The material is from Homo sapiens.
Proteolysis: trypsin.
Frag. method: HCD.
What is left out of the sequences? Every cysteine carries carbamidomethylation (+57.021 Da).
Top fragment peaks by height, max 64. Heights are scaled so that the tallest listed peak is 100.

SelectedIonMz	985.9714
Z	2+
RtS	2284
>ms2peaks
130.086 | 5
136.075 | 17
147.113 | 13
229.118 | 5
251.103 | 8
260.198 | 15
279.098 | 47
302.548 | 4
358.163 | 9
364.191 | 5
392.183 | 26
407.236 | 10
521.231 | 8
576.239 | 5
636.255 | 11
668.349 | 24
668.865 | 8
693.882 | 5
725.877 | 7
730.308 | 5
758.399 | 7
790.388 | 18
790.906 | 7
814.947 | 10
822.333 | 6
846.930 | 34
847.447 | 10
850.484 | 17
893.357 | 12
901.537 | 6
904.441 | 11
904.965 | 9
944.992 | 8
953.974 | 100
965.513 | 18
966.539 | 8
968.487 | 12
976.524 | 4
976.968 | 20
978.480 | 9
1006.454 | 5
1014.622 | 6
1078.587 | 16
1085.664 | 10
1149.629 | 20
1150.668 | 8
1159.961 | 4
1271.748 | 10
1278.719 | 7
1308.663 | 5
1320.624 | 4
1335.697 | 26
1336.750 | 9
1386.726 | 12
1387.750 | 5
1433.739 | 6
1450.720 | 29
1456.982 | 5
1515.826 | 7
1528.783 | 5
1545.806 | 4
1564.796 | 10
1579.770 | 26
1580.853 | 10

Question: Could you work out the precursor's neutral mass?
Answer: 1969.928 Da, which is the difference m/z − 1.00728 multiplied by 2.

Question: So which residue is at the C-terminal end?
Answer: Lysine, K.

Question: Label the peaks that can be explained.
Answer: y1-NH3 at 130.09, imm. Y at 136.08, y1 at 147.11, internal DI at 229.12, a2 at 251.10, y2 at 260.20, b2 at 279.10, internal DIE at 358.16, a3 at 364.19, b3 at 392.18, y3 at 407.24, b4 at 521.23, b5 at 636.26, y12++ at 668.35, y13++ at 725.88, y14++ at 790.39, y15++ at 846.93, y7 at 850.48, b8 at 893.36, y16++ at 904.44, precursor-CH4SO++ at 953.97, y8 at 965.51, precursor-H2O++ at 976.97, b9 at 1006.45, y9 at 1078.59, y10 at 1149.63, y12 at 1335.70, y13-CH4SO at 1386.73, y13 at 1450.72, y14 at 1579.77

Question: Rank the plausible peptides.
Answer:
1. YDIEDGEAIDSRSLM(ox)IK, confident, 99%

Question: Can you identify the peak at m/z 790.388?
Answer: What appears at m/z 790.388 is y14++, namely the last 14 residues (EDGEAIDSRSLMIK), charge 2+.

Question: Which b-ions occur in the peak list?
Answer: b2, b3, b4, b5, b8 and b9.